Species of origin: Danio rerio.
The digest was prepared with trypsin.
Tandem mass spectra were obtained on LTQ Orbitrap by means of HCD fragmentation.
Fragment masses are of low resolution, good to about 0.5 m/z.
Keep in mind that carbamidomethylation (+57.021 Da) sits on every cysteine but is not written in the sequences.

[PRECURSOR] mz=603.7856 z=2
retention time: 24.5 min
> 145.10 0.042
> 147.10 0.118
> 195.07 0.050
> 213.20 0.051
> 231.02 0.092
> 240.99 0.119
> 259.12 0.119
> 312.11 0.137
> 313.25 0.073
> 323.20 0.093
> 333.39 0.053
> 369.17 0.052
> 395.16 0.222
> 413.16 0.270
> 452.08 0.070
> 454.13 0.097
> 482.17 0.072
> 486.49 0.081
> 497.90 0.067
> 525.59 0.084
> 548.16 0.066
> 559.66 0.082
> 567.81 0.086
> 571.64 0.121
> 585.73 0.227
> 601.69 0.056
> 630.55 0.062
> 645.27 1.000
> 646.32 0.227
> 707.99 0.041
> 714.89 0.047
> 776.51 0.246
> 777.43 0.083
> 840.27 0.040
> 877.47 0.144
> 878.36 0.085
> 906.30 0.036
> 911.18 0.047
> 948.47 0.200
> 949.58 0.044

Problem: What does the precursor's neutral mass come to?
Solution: Applying (m/z − 1.00728) × 2 yields 1205.557 Da.

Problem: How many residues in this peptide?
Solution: The peptide is 11 residues long.

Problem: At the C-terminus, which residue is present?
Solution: Lysine, i.e. K.

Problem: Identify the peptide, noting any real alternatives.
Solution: EEATMPSQSVK (confident)

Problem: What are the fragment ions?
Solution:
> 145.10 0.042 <unknown>
> 147.10 0.118 <y1>
> 195.07 0.050 <unknown>
> 213.20 0.051 <unknown>
> 231.02 0.092 <a2>
> 240.99 0.119 <b2-H2O>
> 259.12 0.119 <b2>
> 312.11 0.137 <b3-H2O>
> 313.25 0.073 <unknown>
> 323.20 0.093 <y6++>
> 333.39 0.053 <y3>
> 369.17 0.052 <unknown>
> 395.16 0.222 <unknown>
> 413.16 0.270 <b4-H2O>
> 452.08 0.070 <unknown>
> 454.13 0.097 <unknown>
> 482.17 0.072 <unknown>
> 486.49 0.081 <unknown>
> 497.90 0.067 <unknown>
> 525.59 0.084 <unknown>
> 548.16 0.066 <y5>
> 559.66 0.082 <unknown>
> 567.81 0.086 <unknown>
> 571.64 0.121 <unknown>
> 585.73 0.227 <unknown>
> 601.69 0.056 <unknown>
> 630.55 0.062 <unknown>
> 645.27 1.000 <y6>
> 646.32 0.227 <y6 M+1>
> 707.99 0.041 <unknown>
> 714.89 0.047 <unknown>
> 776.51 0.246 <y7>
> 777.43 0.083 <y7 M+1>
> 840.27 0.040 <unknown>
> 877.47 0.144 <y8>
> 878.36 0.085 <y8 M+1>
> 906.30 0.036 <unknown>
> 911.18 0.047 <unknown>
> 948.47 0.200 <y9>
> 949.58 0.044 <y9 M+1>

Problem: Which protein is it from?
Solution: EH domain-containing protein 1a isoform X1 (ehd1a, A0AC58H618), residues 398 to 408.

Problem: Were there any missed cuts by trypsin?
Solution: The peptide contains none.